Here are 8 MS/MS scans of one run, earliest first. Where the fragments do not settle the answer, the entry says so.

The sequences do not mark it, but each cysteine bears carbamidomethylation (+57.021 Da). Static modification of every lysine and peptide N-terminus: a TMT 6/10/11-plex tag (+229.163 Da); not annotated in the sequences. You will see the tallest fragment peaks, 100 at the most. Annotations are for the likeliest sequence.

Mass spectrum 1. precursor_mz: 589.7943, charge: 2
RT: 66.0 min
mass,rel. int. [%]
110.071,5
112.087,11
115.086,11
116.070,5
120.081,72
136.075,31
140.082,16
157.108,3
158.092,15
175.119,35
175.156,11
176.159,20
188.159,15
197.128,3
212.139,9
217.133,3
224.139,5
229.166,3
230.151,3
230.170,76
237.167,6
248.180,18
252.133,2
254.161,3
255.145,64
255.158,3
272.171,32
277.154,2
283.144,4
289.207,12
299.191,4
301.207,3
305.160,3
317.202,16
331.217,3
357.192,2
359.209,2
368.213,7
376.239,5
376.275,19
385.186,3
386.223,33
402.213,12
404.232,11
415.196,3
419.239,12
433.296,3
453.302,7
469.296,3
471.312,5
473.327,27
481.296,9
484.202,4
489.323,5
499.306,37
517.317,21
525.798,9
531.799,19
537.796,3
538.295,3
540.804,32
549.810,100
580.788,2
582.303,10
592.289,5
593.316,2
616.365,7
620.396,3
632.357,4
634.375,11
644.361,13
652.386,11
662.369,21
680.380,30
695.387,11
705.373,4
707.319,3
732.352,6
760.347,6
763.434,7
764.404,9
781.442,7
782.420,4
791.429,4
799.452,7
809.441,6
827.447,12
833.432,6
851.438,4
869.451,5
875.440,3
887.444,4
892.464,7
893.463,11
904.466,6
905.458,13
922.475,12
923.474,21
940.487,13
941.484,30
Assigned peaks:
175.119 → y1
272.171 → y2
419.239 → y3
582.303 → y4
695.387 → y5
317.202 → b1
484.202 → b2
760.347 → b4
157.108 → y1-H2O
158.092 → y1-NH3
254.161 → y2-H2O
255.145 → y2-NH3
402.213 → y3-NH3
283.144 → y4-NH3²⁺
764.404 → y6-H3PO4
386.223 → b2-H3PO4
499.306 → b3-H3PO4
662.369 → b4-H3PO4
809.441 → b5-H3PO4
289.207 → a1
732.352 → a4
540.804 → precursor-H3PO4²⁺
580.788 → precursor-H2O²⁺
112.087 → immonium R-NH3
120.081 → immonium F
136.075 → immonium Y
230.170 → tag ion
Matches: {"SS(ph)LYFPR": "90%", "S(ph)SLYFPR": "10%"}
Modified residues: phosphorylation on S2
Chemical formula: C49[13C]4H81N11[15N]O16P
Share of listed intensity explained: 45%
Measured neutral mass: 1177.574 Da

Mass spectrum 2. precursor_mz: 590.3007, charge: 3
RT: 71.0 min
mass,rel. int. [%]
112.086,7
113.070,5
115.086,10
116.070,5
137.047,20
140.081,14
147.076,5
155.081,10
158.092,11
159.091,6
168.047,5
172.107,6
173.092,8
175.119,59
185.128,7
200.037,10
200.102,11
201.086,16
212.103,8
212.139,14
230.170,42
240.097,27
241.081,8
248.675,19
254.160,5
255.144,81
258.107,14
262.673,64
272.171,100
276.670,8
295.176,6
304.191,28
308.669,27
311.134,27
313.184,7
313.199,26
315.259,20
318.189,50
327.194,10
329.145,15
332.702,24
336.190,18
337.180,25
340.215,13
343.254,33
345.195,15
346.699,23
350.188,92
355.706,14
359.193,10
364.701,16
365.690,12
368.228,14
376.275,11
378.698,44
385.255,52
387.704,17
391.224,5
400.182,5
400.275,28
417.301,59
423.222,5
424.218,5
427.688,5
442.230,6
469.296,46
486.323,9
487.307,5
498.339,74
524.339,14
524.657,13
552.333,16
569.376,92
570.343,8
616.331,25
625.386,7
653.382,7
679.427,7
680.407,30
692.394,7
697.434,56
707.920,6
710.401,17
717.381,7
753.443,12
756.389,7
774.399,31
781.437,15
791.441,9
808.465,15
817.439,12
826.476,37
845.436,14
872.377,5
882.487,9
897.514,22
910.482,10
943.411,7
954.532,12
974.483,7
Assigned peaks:
175.119 → y1
272.171 → y2
385.255 → y3
498.339 → y4
569.376 → y5
697.434 → y6
826.476 → y7
897.514 → y8
954.532 → y9
343.254 → b1
400.275 → b2
872.377 → b6
943.411 → b7
158.092 → y1-NH3
254.160 → y2-H2O
255.144 → y2-NH3
368.228 → y3-NH3
680.407 → y6-NH3
808.465 → y7-H2O
469.296 → b3-H3PO4
616.331 → b4-H3PO4
717.381 → b5-H3PO4
774.399 → b6-H3PO4
845.436 → b7-H3PO4
974.483 → b8-H3PO4
315.259 → a1
172.107 → int QA-CO
173.092 → int AE-CO
185.128 → int AL
200.102 → int QA
201.086 → int AE
240.097 → int EQ-H2O
258.107 → int EQ
311.134 → int AEQ-H2O
313.184 → int QAL
329.145 → int AEQ
400.182 → int AEQA
442.230 → int EQAL
112.086 → immonium R-NH3
230.170 → tag ion
Matches: {"IGS(ph)M(ox)TGAEQALLPR": "75%", "IGSM(ox)T(ph)GAEQALLPR": "20%"}
Measured neutral mass: 1767.880 Da

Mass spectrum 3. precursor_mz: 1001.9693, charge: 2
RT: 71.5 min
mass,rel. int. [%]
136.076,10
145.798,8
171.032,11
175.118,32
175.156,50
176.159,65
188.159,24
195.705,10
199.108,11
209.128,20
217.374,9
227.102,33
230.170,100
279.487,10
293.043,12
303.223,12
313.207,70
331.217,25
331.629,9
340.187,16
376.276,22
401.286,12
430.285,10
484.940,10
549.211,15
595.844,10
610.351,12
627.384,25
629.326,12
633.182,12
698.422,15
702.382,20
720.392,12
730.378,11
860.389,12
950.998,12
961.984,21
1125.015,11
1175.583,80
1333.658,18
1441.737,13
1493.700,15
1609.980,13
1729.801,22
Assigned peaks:
175.118 → y1
401.286 → y3
627.384 → y5
698.422 → y6
1175.583 → y10
1333.658 → y12
1493.700 → y13
610.351 → y5-NH3
629.326 → b4-H3PO4
730.378 → b5-H3PO4
340.187 → int PEI
549.211 → int PGYCA
136.076 → immonium Y
230.170 → tag ion
Matches: {"T(ph)VCGTPGYCAPEILR": "70%", "TVCGT(ph)PGYCAPEILR": "25%"}
Measured neutral mass: 2001.924 Da

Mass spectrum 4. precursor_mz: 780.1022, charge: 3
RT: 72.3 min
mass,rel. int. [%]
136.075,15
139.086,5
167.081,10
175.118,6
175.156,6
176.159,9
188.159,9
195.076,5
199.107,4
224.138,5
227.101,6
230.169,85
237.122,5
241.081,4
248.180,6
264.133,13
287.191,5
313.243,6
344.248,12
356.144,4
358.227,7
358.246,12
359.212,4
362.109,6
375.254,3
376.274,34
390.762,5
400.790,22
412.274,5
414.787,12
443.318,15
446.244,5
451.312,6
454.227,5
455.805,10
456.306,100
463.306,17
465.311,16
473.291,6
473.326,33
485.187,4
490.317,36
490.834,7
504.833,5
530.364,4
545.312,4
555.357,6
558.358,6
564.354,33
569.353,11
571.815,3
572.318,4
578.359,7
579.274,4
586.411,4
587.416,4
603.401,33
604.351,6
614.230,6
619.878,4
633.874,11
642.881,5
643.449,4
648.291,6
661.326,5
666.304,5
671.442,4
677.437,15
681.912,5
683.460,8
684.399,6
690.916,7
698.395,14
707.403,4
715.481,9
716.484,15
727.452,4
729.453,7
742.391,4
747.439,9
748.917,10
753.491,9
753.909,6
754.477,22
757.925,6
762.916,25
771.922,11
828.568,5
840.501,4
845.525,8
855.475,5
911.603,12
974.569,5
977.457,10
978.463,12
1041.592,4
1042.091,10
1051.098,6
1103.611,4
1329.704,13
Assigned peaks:
376.274 → y1
490.317 → y2
603.401 → y3
716.484 → y4
845.525 → y5
974.569 → y6
1103.611 → y7
1329.704 → y9
287.191 → b1
358.227 → b2
715.481 → b3
358.246 → b3²⁺
828.568 → b4
414.787 → b4²⁺
473.291 → y2-NH3
911.603 → b5-H3PO4
456.306 → b5-H3PO4²⁺
504.833 → b6-H3PO4²⁺
545.312 → b6-NH3²⁺
569.353 → b7-H3PO4²⁺
633.874 → b8-H3PO4²⁺
698.395 → b9-H3PO4²⁺
762.916 → b10-H3PO4²⁺
747.439 → precursor-H3PO4³⁺
356.144 → int PEE
485.187 → int PEEE
614.230 → int PEEEE
230.169 → tag ion
Matches: {"GAKLT(ph)PEEEEILNK": "99%"}
Modified residues: phosphorylation on T5
Chemical formula: C92[13C]12H176N20[15N]3O34P
Share of listed intensity explained: 46%
Measured neutral mass: 2337.285 Da

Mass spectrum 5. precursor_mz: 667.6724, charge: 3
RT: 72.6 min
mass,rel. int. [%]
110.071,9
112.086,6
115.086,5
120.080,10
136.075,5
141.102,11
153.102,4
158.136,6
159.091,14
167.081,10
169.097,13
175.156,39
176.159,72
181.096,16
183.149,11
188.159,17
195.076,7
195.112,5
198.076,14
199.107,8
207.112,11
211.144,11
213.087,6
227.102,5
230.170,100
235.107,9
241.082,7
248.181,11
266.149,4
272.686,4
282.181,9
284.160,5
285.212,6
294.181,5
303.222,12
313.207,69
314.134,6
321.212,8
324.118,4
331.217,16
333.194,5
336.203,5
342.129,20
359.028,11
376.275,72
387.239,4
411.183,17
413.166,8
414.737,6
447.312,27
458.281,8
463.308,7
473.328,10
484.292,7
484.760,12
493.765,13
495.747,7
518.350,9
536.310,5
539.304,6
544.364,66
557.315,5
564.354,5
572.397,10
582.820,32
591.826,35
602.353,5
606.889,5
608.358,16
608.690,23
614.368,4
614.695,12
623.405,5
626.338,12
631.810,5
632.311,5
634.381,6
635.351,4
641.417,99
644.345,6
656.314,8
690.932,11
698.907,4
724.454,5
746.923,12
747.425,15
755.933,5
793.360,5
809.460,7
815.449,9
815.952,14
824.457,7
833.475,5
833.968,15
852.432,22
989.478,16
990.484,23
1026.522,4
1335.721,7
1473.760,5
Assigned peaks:
376.275 → y1
447.312 → y2
544.364 → y3
272.686 → y3²⁺
641.417 → y4
321.212 → y4²⁺
411.183 → b1
623.405 → y4-H2O
724.454 → y5-H3PO4
746.923 → y11-H3PO4²⁺
539.304 → b3-H3PO4
626.338 → b4-H3PO4
484.760 → b6-H3PO4²⁺
631.810 → b8-H3PO4²⁺
266.149 → int PPA
314.134 → int PES
656.314 → int PESWR
112.086 → immonium R-NH3
159.091 → immonium W
230.170 → tag ion
632.311 → b8-H3PO4²⁺ M+1
747.425 → y11-H3PO4²⁺ M+1
Matches: {"T(ph)PESWRLT(ph)PPAK": "95%"}
Modified residues: phosphorylation on T1 and phosphorylation on T8
Chemical formula: C79[13C]8H141N19[15N]2O28P2
Share of listed intensity explained: 36%
Measured neutral mass: 1999.995 Da

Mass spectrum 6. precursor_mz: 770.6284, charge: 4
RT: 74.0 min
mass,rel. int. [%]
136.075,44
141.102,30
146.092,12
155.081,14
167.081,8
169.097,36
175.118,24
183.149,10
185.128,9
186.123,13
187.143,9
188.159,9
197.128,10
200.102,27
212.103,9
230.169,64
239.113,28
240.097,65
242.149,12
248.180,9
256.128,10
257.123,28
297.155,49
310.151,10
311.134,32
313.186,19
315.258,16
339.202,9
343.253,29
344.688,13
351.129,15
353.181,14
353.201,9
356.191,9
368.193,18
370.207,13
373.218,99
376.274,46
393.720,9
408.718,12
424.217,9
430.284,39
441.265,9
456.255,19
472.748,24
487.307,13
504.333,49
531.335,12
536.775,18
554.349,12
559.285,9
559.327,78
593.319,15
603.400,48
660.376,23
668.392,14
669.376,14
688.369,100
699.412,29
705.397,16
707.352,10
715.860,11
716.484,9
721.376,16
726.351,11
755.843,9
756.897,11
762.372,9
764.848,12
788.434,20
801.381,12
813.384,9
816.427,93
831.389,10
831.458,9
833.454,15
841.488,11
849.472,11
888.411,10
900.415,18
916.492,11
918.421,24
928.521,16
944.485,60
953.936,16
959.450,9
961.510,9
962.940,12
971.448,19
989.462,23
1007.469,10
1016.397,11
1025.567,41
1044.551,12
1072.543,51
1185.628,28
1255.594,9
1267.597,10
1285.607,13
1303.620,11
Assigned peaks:
175.118 → y1
373.218 → y3
1016.397 → y9
343.253 → b1
430.284 → b2
559.327 → b3
688.369 → b4
816.427 → b5
944.485 → b6
1072.543 → b7
1185.628 → b8
356.191 → y3-NH3
456.255 → y4-H3PO4
831.389 → y8-H3PO4
918.421 → y9-H3PO4
989.462 → y10-H3PO4
1285.607 → y13-H3PO4
315.258 → a1
531.335 → a3
660.376 → a4
788.434 → a5
916.492 → a6
1044.551 → a7
297.155 → int PAQ
313.186 → int QAL
368.193 → int APAQ
370.207 → int QQL
230.169 → tag ion
Matches: {"ISEEQQQLQQALAPAQASSNSST(ph)PTR": "75%", "ISEEQQQLQQALAPAQASS(ph)NSSTPTR": "15%"}
Measured neutral mass: 3078.484 Da

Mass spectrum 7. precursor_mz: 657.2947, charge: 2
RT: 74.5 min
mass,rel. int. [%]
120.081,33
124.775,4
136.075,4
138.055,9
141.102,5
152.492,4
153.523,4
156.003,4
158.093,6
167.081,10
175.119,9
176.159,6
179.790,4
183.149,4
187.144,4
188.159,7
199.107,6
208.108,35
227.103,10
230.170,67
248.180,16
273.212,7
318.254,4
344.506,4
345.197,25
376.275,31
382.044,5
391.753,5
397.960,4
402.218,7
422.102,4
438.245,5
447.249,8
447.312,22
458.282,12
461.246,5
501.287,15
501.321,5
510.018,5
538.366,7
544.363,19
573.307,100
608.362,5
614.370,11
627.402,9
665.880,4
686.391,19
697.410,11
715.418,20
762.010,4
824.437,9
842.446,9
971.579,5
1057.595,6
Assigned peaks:
175.119 → y1
345.197 → b1
458.282 → b2
614.370 → b3
158.093 → y1-NH3
697.410 → b4-H3PO4
136.075 → immonium Y
230.170 → tag ion
Matches: {"DLRT(ph)TY(ph)R": "35%", "DLRTT(ph)Y(ph)R": "35%", "DLRT(ph)T(ph)YR": "15%"}
Measured neutral mass: 1312.575 Da

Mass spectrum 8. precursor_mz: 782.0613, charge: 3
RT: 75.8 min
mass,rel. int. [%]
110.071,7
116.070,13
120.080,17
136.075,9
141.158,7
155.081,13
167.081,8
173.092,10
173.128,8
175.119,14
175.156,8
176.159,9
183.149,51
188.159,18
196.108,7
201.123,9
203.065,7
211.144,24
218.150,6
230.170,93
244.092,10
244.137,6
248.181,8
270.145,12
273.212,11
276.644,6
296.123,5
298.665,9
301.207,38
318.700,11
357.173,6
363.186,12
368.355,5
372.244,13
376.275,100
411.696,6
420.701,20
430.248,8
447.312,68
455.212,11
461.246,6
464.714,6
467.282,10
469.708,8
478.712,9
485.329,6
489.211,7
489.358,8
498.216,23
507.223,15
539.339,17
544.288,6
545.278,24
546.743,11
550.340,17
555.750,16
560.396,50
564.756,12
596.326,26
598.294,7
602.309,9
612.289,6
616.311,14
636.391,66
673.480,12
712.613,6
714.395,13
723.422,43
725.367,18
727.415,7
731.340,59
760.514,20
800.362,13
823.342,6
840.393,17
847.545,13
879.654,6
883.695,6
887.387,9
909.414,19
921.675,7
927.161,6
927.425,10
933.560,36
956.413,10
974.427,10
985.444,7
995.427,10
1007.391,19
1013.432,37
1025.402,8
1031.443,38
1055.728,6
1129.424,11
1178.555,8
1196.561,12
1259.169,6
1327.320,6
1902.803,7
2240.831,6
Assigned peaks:
376.275 → y1
447.312 → y2
560.396 → y3
673.480 → y4
760.514 → y5
847.545 → y6
301.207 → b1
430.248 → b2
545.278 → b3
616.311 → b4
731.340 → b5
1129.424 → b9
372.244 → y5-NH3²⁺
800.362 → b6-H3PO4
887.387 → b7-H3PO4
974.427 → b8-H3PO4
1031.443 → b9-H3PO4
273.212 → a1
230.170 → tag ion
Matches: {"AEDADS(ph)SSGPLASSSLLAK": "55%", "AEDADSS(ph)SGPLASSSLLAK": "25%", "AEDADSSS(ph)GPLASSSLLAK": "15%"}
Measured neutral mass: 2343.162 Da

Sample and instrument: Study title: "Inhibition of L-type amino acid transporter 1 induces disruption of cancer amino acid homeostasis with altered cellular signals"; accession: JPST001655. Sampled organism(s): Homo sapiens. Sample details: material: biliary tract cancer cells; strain: KKU-100; time: 30 min; extract: Fe(III)-IMAC phosphopeptide enrichment. Proteins were proteolysed with trypsin. Spectra from Q Exactive.